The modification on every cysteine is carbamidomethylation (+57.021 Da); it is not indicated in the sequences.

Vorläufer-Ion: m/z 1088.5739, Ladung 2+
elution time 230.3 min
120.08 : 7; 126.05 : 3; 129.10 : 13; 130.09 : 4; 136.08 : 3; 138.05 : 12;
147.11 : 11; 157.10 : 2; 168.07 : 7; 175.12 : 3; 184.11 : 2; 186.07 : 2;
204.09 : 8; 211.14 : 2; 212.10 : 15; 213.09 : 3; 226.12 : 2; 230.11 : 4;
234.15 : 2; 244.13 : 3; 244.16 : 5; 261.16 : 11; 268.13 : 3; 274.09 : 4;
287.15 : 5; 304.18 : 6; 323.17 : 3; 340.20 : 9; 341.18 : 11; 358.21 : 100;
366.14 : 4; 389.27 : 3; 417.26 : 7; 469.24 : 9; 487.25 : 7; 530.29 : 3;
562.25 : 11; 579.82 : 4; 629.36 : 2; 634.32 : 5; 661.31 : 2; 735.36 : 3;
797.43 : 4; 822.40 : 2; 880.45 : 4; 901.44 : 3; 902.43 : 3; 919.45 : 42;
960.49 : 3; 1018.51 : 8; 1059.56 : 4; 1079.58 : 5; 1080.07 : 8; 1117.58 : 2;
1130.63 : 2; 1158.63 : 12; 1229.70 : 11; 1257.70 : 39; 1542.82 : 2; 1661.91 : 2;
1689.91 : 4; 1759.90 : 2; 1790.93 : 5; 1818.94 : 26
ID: FRLPPGEYVVVPSTFEPNK [99%]
Modifications: none | Elemental formula: C103H154N24O28 | Monoisotopic mass: 2175.1364 Da | Precursor error: -1.5 ppm | Intensity explained: 86% | Bonds covered: 14 of 18 | Taxon: Homo sapiens | Residues whose order the peaks leave open: F1-R2, P4-E7
Fragment ions:
m/z 358.21: y3
m/z 919.45: y8
m/z 1257.70: b11
m/z 1818.94: b16
m/z 212.10: int. PN
m/z 129.10: y1-H2O
m/z 1158.63: b10
m/z 1229.70: a11
m/z 562.25: int. PSTFE
m/z 341.18: y3-NH3
m/z 261.16: y2
m/z 147.11: y1
m/z 469.24: y4-H2O
m/z 340.20: y3-H2O
m/z 1080.07: parent-NH3 2+
m/z 1018.51: y9
m/z 417.26: b3
m/z 120.08: immonium F
m/z 487.25: y4
m/z 304.18: b2
m/z 1079.58: parent-H2O 2+
m/z 634.32: y5
m/z 287.15: b2-NH3
m/z 1689.91: b15
m/z 130.09: y1-NH3
m/z 579.82: b10 2+
m/z 880.45: y16 2+
m/z 1059.56: b9
m/z 797.43: b7
m/z 244.13: y2-NH3
m/z 902.43: y8-NH3
m/z 901.44: y8-H2O
m/z 136.08: immonium Y
m/z 530.29: b9 2+
m/z 735.36: y6
m/z 960.49: b8
m/z 389.27: a3
m/z 1117.58: y10
m/z 629.36: b11 2+
m/z 1542.82: b14
m/z 1759.90: y16
m/z 822.40: y7
m/z 184.11: int. PN-CO
m/z 1661.91: a15
m/z 211.14: int. LP
m/z 1130.63: a10

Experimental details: This sample is of Homo sapiens origin. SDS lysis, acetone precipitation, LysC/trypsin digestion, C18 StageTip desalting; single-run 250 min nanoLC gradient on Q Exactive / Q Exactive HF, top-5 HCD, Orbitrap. Sample details: material: cell line; strain: PEO4. The protease here was trypsin. Fragmented by HCD.